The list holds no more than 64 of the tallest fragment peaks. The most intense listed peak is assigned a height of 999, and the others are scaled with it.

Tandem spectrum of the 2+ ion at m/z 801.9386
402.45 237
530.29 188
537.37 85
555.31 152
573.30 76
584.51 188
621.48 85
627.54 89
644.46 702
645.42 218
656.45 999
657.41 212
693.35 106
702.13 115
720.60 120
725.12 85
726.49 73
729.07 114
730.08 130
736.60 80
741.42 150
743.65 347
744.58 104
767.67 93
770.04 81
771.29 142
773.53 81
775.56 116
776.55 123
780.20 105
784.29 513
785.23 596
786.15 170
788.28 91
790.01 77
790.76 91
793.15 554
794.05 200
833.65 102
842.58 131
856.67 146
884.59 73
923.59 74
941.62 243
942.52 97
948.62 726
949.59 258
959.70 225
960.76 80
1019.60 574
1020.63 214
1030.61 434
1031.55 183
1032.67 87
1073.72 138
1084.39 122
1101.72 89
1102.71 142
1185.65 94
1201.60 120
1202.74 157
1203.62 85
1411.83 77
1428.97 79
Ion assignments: y3 +NLR at 402.45, y4 +Q at 530.29, y5 +N at 644.46, y6 +V at 743.65, y7 +L at 856.67, y8 +C[Propionamide] at 1030.61, y9 +A at 1101.72, y10 +T at 1202.74, y12++ +SL at 702.13, b6 at 573.30, b9 +C[Propionamide]LV at 959.70, b10 +N at 1073.72, b11 +Q at 1201.60, b13 +NL at 1428.97, y5-NH3 at 627.54, y6-NH3 at 726.49, y10-NH3 at 1185.65, b6-H2O at 555.31, b8-H2O at 842.58, b9-H2O at 941.62, b13-NH3 at 1411.83, parent-H2O++ at 793.15, y5 isotope at 645.42, y6 isotope at 744.58, b9-H2O isotope at 942.52, b9 isotope at 960.76, y8 isotope at 1031.55, y10 isotope at 1203.62
Candidate sequences:
  VTSLTAC[Propionamide]LVNQNLR (prob. 0.90)
Modified residues: propionamide on C7
Theoretical neutral mass: 1601.8559 Da
Error: +4.2 ppm
Intensity explained: 42%
Bonds covered: 10 of 13
Protein match: Thy-1 membrane glycoprotein (Thy1, P01831)
Residues: 22-35
Order taken from the database: V1-T2, S3-L4, N12-L13

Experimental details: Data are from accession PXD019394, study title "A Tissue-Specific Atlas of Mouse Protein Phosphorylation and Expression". The sample originates from Mus musculus. Tissue protein extracts separated by SDS-PAGE (65 µg), gel slices digested in-gel with trypsin; phosphopeptides enriched by SCX fractionation and IMAC; LC-MS/MS on LTQ-Velos-Orbitrap. Sample conditions: run type: fraction series; material: brain; extract: whole proteome, in-gel tryptic digest; fraction: 11. Digested with trypsin. Fragmentation was done with CID. Fragment masses are of low resolution, good to about 0.5 m/z.